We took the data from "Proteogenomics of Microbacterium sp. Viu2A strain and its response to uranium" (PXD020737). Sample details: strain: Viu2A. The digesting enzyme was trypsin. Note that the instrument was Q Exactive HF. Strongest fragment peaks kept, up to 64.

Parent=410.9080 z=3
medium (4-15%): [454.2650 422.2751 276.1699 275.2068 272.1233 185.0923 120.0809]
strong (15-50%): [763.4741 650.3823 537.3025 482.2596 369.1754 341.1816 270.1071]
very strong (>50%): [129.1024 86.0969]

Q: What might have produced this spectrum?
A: VPDGVLIDFKK
Probability correct: 0.99

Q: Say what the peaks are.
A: 275.2068 is y2; 422.2751 is y3; 537.3025 is y4; 650.3823 is y5; 763.4741 is y6; 369.1754 is b4; 129.1024 is y1-H2O; 341.1816 is a4; 270.1071 is internal-PDG; 272.1233 is internal-DGV; 276.1699 is internal-FK; 482.2596 is internal-PDGVL; 86.0969 is imm(L/I); 120.0809 is imm(F)

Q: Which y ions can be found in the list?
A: y2, y3, y4, y5 and y6.

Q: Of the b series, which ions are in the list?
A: b4.

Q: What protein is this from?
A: Ribonuclease J (NMQ05_10300, A0ACD4B1R2, Microbacterium maritypicum), residues 281 to 291 (other genes whose proteins hold it: 1).

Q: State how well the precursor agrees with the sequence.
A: The error is +0.2 ppm relative to the theoretical m/z of 410.9079.